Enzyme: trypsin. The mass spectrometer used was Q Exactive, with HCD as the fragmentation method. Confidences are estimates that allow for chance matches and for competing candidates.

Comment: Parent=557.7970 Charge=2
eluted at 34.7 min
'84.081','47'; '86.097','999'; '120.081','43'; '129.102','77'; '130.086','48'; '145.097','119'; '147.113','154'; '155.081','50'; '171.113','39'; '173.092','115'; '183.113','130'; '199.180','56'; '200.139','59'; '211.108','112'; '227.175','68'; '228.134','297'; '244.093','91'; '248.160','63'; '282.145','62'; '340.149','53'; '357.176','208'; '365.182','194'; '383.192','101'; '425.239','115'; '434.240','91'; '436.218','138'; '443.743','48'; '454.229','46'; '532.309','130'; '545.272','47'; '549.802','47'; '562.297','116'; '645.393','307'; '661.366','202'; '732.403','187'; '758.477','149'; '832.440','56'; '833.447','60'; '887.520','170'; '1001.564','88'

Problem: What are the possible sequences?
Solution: [-17.0265]-QVATAVQWTK
Match confidence: 99%
Other possibilities: none found

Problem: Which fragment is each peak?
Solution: immonium K-NH3 at 84.081, y1-H2O at 129.102, y1-NH3 at 130.086, y1 at 147.113, a2 at 183.113, b2 at 211.108, y2 at 248.160, b3 at 282.145, b4-H2O at 365.182, b4 at 383.192, y3 at 434.240, b5-H2O at 436.218, y8-H2O++ at 443.743, b5 at 454.229, y4-NH3 at 545.272, y4 at 562.297, y5 at 661.366, y6 at 732.403, y7 at 833.447
Probable second peptide in the scan: INEILSNALK [z=2] - b2 at 228.134, b3 at 357.176, y5 at 532.309, y6 at 645.393, y7 at 758.477, y8 at 887.520, y9 at 1001.564